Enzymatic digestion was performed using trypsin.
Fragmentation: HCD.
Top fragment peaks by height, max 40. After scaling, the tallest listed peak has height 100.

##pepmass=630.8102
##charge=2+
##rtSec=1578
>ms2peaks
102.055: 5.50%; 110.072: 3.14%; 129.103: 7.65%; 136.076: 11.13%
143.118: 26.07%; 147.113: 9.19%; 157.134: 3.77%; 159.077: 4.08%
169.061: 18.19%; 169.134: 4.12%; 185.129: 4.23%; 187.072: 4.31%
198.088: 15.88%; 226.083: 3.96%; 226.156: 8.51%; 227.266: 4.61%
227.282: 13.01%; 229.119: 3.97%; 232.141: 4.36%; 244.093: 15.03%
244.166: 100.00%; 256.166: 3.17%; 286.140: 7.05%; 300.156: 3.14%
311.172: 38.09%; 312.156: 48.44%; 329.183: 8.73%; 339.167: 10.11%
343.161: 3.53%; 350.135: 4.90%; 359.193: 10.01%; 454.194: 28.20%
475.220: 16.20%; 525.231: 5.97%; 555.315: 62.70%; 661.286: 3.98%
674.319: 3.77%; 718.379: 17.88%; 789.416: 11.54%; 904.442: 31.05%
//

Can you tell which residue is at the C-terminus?
Lysine, i.e. K.

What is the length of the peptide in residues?
Length: 12 residues.

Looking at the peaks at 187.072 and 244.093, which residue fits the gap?
The gap equals 57.021 and corresponds to glycine (G), which has a residue mass of 57.021.

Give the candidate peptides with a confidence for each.
#1 EGGIDAYPVDPK (confidence 99%)

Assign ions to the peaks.
102.055 (a1), 129.103 (y1-18), 136.076 (imm(Y)), 147.113 (y1), 159.077 (a2), 169.061 (b2-18), 187.072 (b2), 226.083 (b3-18), 226.156 (y2-18), 229.119 (int ID), 244.093 (b3), 244.166 (y2), 286.140 (int GID), 300.156 (int IDA), 312.156 (int PVD), 339.167 (b4-18), 343.161 (int GGID), 350.135 (int DAY), 359.193 (y3), 454.194 (b5-18), 475.220 (int YPVD), 525.231 (b6-18), 555.315 (y5), 718.379 (y6), 789.416 (y7), 904.442 (y8)

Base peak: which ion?
m/z 244.166 is identified as y2, representing the last 2 residues (PK), charge 1+.

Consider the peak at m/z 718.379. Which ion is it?
It is y6 at m/z 718.379: the last 6 residues (YPVDPK), charge 1+.